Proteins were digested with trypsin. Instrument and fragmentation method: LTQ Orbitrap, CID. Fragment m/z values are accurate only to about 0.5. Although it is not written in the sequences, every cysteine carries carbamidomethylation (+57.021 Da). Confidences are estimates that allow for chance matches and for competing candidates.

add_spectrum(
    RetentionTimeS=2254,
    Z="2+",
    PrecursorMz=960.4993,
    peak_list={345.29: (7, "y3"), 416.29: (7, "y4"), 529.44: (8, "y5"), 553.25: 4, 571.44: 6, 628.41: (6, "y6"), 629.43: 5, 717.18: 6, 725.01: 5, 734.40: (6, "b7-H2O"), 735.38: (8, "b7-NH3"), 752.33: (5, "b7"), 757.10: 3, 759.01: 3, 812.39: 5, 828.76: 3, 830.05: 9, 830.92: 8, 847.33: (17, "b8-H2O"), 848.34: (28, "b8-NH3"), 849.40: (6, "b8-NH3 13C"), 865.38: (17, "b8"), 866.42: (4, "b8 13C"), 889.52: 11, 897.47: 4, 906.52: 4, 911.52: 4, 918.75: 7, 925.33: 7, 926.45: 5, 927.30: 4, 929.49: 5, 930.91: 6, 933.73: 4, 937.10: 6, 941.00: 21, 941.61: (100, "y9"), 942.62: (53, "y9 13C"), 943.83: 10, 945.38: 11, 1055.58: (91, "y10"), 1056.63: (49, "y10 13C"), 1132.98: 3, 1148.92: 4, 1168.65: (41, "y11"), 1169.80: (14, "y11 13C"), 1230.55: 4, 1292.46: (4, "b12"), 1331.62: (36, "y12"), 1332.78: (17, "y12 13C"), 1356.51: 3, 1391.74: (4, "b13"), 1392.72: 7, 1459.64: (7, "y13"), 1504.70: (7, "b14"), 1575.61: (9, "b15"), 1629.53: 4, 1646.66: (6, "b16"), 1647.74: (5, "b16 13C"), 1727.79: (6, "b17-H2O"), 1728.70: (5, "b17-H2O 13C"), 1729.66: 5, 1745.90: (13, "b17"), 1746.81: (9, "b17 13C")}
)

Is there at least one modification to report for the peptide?
No, there is none to report.

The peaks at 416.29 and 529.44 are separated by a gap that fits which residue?
The residue matching the gap of 113.15 is leucine or isoleucine (L/I), residue mass 113.08.

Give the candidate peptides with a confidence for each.
1. ASNSTQYLNPSEVLAAVR, probability 0.99

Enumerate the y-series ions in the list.
y3, y4, y5, y6, y9, y10, y11, y12 and y13.

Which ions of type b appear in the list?
b7, b8, b12, b13, b14, b15, b16 and b17.

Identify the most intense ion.
It is y9 at m/z 941.61: the last 9 residues (PSEVLAAVR), charge 1+.

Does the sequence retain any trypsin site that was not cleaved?
There are none.